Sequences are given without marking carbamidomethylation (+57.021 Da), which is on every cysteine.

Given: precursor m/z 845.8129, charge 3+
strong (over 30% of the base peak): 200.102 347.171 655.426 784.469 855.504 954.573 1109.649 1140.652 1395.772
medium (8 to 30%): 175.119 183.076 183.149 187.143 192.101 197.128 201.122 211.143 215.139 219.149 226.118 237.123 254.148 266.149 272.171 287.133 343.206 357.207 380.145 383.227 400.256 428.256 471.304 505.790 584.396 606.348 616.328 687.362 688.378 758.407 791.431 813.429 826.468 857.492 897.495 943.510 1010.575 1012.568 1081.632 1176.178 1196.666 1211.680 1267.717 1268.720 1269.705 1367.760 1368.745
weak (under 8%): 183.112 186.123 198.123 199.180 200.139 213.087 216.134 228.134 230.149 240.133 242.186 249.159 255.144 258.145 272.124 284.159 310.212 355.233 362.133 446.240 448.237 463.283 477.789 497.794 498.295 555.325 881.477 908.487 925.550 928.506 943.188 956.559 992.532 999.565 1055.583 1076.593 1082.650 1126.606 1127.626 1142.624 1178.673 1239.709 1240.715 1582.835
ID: [Acetyl]-AAPQLFRALVSAQWVAEALKAPR [0.99]
Modified residues: acetylation on the N-terminus; Theoretical neutral mass: 2534.4122 Da; Error: +1.9 ppm; Intensity explained: 57%; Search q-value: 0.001
Explained peaks: 175.119 = y1; 198.123 = internal PQ-CO; 200.102 = internal AQ; 200.139 = internal KA; 226.118 = internal PQ; 240.133 = internal VSA-H2O; 242.186 = internal LK; 254.148 = a3; 255.144 = y2-NH3; 258.145 = internal VSA; 272.124 = internal AEA; 272.171 = y2; 287.133 = internal SAQ; 343.206 = y3; 428.256 = y8 2+; 471.304 = y4; 477.789 = y9 2+; 505.790 = b9 2+; 555.325 = b10 2+; 584.396 = y5; 655.426 = y6; 784.469 = y7; 791.431 = b14 2+; 826.468 = b7; 855.504 = y8; 897.495 = b8; 954.573 = y9; 1010.575 = b9; 1109.649 = b10; 1140.652 = y10; 1176.178 = y21 2+; 1178.673 = b11-H2O; 1196.666 = b11; 1211.680 = y22 2+; 1267.717 = b12; 1268.720 = y11; 1395.772 = b13

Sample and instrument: Experimental condition: genotype: wild type. Digestion protease: trypsin. Fragmentation was carried out by HCD.